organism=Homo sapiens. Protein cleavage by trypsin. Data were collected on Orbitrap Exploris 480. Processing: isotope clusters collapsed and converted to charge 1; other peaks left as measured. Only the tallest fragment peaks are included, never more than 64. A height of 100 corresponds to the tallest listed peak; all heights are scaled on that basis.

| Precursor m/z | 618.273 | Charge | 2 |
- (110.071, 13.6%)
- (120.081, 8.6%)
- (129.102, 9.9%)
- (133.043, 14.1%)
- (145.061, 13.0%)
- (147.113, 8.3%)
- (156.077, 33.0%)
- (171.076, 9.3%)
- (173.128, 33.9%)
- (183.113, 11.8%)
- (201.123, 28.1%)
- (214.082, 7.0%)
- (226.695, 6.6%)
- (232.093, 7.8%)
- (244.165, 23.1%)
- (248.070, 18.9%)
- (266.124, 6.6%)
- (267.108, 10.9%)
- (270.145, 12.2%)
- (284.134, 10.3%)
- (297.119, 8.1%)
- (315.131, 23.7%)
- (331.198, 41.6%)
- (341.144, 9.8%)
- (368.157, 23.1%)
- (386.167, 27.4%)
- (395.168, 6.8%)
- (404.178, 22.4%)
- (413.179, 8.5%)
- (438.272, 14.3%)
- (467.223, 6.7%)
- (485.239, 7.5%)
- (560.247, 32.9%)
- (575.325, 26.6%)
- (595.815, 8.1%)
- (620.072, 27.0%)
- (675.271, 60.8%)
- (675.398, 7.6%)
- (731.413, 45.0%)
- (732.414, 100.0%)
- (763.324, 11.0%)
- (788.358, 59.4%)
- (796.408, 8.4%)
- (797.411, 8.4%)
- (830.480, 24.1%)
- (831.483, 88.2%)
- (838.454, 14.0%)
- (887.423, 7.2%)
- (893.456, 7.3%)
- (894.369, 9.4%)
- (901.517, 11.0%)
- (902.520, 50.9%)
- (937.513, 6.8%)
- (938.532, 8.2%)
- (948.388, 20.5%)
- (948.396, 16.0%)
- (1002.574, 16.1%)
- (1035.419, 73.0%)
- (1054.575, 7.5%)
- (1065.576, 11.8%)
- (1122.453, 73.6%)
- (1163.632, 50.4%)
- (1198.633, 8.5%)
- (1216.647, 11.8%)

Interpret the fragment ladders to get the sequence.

Neutral mass 1234.531 Da (precursor m/z 618.273, 2+).

Beginning at water plus a proton (19.018), read the y ions from the C-terminus:
y1 156.077: +137.059 = H
y2 284.134: +128.057 = Q
y3 413.179: +129.045 = E
y4 560.247: +147.068 = F
y5 675.271: +115.024 = D
y6 788.358: +113.087 = L/I
y7 948.388: +160.030 = C(+57.02)
y8 1035.419: +87.031 = S
y9 1122.453: +87.034 = S
Intact peptide (MH+) less the final y ion: 113.09 = L/I

Match: ISSC(+57.02)LDFEQH, calculated mass 1234.529 Da. The steps do not tell L from I, so the letters chosen there are not shown by the ladders.

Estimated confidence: 0.99
Fragment annotation:
ion	m/z
y1	156.077
y2	284.134
y3	413.179
y4	560.247
y5	675.271
y6	788.358
y7	948.388
y8	1035.419
y9	1122.453
b2	201.123
y2-H2O	266.124
y2-NH3	267.108
y3-H2O	395.168
y6-NH3++	386.167
b2-H2O	183.113
b3-H2O	270.145
a2	173.128
H immonium	110.071
F immonium	120.081
C(cam) immonium	133.043